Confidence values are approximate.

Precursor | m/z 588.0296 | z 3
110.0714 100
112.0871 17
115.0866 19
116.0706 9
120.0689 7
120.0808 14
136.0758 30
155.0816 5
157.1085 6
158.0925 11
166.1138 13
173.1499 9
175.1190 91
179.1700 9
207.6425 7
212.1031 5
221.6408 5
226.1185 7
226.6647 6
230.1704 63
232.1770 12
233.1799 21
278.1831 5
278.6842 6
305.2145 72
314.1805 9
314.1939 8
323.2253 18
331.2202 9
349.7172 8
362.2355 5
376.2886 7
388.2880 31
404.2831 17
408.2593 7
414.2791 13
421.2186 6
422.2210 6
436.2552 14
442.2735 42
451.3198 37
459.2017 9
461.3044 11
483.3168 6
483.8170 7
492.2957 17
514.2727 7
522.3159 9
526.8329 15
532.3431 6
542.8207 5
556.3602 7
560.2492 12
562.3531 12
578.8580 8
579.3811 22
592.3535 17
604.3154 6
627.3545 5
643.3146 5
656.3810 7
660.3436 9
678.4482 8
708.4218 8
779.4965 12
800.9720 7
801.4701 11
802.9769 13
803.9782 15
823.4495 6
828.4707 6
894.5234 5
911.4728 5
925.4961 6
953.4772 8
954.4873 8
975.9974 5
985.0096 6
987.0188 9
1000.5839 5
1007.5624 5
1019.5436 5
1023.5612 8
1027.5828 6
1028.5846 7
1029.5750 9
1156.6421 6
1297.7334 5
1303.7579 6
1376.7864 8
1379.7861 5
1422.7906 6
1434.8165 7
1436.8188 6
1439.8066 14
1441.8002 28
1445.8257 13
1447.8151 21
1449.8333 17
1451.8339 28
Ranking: {"[TMTpro]-MK[TMTpro]DTVQK[TMTpro]": "90%"}
Calculated mass: 1761.0640 Da
Mass error: +1.7 ppm
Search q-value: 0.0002
Protein match: Kinetochore protein Nuf2 (NUF2, Q9BZD4)
Position in protein: 258-264
Taxon: Homo sapiens
Peak identities: y1+ = 451.3198, y2+ = 579.3811, y3+ = 678.4482, y4+ = 779.4965, y5+ = 894.5234, b1+ = 436.2552, b3++ = 492.2957, b4++ = 542.8207, b5++ = 592.3535, b6++ = 656.3810, y2-NH3+ = 562.3531, a1+ = 408.2593, cleaved tag = 305.2145

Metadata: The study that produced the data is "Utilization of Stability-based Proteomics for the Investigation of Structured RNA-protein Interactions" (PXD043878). Source species: Homo sapiens. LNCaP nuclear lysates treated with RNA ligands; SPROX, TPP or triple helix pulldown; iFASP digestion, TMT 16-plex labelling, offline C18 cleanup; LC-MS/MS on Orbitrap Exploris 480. Sample conditions: strain: LNCaP; material: nuclear lysate. Digestion was done with trypsin. The spectra come from Orbitrap Exploris 480, and fragmentation was by HCD.